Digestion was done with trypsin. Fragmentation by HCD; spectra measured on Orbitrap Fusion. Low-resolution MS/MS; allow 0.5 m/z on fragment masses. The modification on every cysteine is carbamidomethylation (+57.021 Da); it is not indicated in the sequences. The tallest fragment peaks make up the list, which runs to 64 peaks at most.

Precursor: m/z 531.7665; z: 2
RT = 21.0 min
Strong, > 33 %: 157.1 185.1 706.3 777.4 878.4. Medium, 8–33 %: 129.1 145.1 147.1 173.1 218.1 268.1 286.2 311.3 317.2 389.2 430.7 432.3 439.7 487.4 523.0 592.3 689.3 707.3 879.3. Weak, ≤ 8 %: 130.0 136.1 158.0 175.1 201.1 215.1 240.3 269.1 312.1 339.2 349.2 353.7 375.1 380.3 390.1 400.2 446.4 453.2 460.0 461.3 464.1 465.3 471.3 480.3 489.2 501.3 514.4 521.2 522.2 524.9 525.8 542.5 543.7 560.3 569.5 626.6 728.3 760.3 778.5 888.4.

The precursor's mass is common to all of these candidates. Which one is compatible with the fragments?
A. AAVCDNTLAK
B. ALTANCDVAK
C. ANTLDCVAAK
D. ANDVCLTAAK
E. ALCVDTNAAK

ALTANCDVAK, choice B. Matched b and y ions per candidate: 3 for A, 14 for B, 3 for C, 5 for D and 5 for E.

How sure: near certain, 99%
Fragment annotation: {"147.1": "y1", "218.1": "y2", "317.2": "y3", "432.3": "y4", "592.3": "y5", "706.3": "y6", "353.7": "y6(2+)", "777.4": "y7", "389.2": "y7(2+)", "878.4": "y8", "439.7": "y8(2+)", "185.1": "b2", "286.2": "b3", "471.3": "b5", "129.1": "y1-H2O", "201.1": "y2-NH3", "689.3": "y6-NH3", "430.7": "y8-H2O(2+)", "487.4": "y9-H2O(2+)", "268.1": "b3-H2O", "339.2": "b4-H2O", "453.2": "b5-H2O", "728.3": "b7-H2O", "157.1": "a2", "523.0": "precursor-H2O(2+)", "707.3": "y6 M+1", "778.5": "y7 M+1", "879.3": "y8 M+1"}